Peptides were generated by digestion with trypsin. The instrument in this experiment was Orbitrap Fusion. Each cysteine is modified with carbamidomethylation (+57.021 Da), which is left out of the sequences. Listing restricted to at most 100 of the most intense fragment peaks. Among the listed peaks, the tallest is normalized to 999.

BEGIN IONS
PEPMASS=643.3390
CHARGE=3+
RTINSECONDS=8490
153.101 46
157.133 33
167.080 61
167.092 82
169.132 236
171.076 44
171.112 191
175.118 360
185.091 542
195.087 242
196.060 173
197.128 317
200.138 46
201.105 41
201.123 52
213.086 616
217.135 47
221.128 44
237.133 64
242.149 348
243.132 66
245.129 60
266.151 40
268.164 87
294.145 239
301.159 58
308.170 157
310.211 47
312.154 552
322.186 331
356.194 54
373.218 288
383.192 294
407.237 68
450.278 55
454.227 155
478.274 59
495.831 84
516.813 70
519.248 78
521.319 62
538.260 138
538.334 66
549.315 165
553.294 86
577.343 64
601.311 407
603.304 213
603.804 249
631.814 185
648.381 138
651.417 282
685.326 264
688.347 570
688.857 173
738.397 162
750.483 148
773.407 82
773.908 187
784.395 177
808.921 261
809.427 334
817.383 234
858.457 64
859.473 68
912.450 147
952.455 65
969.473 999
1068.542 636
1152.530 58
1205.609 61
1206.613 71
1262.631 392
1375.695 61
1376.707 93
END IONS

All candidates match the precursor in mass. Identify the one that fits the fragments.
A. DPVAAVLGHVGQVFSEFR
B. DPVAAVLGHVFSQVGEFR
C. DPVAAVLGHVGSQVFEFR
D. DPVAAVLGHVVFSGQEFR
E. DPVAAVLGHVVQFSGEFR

Option A.

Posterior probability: 0.99
Fragment matches: 175.118 (y1), 322.186 (y2), 538.260 (y4), 685.326 (y5), 784.395 (y6), 912.450 (y7), 969.473 (y8), 1068.542 (y9), 1205.609 (y10), 603.304 (y10²⁺), 1262.631 (y11), 631.814 (y11²⁺), 1375.695 (y12), 773.407 (y14²⁺), 808.921 (y15²⁺), 858.457 (y16²⁺), 213.086 (b2), 312.154 (b3), 383.192 (b4), 454.227 (b5), 553.294 (b6), 952.455 (y8-NH3), 294.145 (b3-H2O), 185.091 (a2), 167.092 (internal GH-CO), 169.132 (internal PV-CO), 171.112 (internal VA), 195.087 (internal GH), 197.128 (internal PV), 237.133 (internal HV), 242.149 (internal VAA), 268.164 (internal PVA), 308.170 (internal LGH), 407.237 (internal VLGH), 603.804 (y10²⁺ isotope), 809.427 (y15²⁺ isotope), 1206.613 (y10 isotope), 1376.707 (y12 isotope)